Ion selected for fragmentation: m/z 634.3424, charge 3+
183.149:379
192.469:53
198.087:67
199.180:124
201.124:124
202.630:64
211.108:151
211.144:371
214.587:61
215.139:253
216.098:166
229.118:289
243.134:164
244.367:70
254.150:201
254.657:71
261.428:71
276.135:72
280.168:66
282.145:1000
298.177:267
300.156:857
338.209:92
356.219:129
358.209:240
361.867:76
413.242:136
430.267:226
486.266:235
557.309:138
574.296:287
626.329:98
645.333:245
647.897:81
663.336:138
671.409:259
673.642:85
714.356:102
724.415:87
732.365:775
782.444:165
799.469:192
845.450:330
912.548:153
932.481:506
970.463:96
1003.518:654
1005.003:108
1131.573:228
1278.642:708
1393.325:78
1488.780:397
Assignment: (+27.99)-LSALPIFQASLSASQSPR
Reliability: 85%
Elemental formula: C84H137N23O27; Calculated monoisotopic mass: 1900.0054 Da; Bond coverage: 11 of 17; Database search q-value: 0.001; Taxon: Saccharomyces cerevisiae; Order not shown by the fragments: L1-S2, P5-I6, S14-R18
Marked peaks:
183.149	int(LP-CO)
198.087	int(SQ-H2O)
201.124	a2
211.108	b2-H2O
211.144	int(LP)
216.098	int(SQ)
229.118	b2
276.135	int(FQ)
282.145	b3-H2O
300.156	b3
413.242	b4
557.309	int(PIFQA)
574.296	y5
645.333	y6
714.356	y7-H2O
732.365	y7
845.450	y8
932.481	y9
1003.518	y10
1131.573	y11
1278.642	y12
1488.780	y14

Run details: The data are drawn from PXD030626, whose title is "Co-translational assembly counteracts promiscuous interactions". Taxonomy: Saccharomyces cerevisiae. Conditions of this sample: material: affinity pull-down eluate. Digested with trypsin. Mass spectrometer used: Orbitrap Fusion Lumos. Where isotope peaks gave a fragment's charge, it was converted to its singly charged m/z.